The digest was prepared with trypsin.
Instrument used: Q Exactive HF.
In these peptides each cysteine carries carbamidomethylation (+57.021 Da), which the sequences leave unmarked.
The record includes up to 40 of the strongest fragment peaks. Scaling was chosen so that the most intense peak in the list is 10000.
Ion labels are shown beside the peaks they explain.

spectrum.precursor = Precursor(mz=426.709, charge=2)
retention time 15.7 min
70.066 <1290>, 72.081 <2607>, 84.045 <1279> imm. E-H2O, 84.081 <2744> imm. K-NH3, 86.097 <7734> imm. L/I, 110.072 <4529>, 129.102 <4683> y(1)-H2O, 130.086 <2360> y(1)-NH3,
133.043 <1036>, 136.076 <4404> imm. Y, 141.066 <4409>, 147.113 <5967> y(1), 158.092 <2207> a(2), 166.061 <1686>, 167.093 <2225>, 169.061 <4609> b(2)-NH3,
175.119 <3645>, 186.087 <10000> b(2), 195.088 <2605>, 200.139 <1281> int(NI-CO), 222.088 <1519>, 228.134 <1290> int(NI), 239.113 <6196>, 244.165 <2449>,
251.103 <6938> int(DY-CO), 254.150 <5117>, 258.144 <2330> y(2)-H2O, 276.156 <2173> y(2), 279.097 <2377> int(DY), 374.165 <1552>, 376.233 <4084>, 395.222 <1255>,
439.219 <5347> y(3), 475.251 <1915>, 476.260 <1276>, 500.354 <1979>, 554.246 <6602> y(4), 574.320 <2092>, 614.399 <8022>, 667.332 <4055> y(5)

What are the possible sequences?
ANIDYEK
Probability: 0.98
Other possibilities: none in contention

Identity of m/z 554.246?
The peak at m/z 554.246 belongs to y(4), i.e. the last 4 residues (DYEK), charge 1+.